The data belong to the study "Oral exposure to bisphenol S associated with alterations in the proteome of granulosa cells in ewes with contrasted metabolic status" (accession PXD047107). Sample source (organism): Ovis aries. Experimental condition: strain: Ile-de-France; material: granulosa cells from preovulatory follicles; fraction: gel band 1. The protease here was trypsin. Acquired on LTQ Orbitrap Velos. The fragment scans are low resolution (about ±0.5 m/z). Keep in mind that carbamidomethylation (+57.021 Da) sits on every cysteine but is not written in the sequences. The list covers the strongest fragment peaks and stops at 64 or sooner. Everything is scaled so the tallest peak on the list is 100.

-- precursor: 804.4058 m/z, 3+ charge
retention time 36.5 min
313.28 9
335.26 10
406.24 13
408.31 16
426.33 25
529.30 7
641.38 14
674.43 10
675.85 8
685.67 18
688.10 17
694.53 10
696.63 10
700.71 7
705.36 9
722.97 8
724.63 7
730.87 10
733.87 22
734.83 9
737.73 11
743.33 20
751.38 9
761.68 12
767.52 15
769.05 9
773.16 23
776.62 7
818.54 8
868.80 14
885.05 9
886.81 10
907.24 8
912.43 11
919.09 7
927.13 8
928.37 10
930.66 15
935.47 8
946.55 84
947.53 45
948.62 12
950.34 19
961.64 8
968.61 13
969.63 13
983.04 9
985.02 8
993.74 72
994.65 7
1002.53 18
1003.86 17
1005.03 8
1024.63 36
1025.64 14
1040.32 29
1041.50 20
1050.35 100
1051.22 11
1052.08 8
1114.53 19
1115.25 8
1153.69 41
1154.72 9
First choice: AIKISYNPDEPSKPSNIESATK plus a sodium ion in place of a proton (+21.982 Da), site not determined
How sure: uncertain, 40%
Could also be: nothing close
Precursor neutral mass: 2410.196 Da
Labelled peaks:
313.28 b3
406.24 y4
408.31 b4-H2O
426.33 b4
694.53 y13²⁺
700.71 y19³⁺
724.63 b13-H2O²⁺
868.80 y16²⁺
946.55 y9
947.53 y9 13C
950.34 y17²⁺
993.74 y18²⁺
1003.86 b18²⁺
1024.63 b9
1025.64 b9 13C
1050.35 y19²⁺
1153.69 b10
1154.72 b10 13C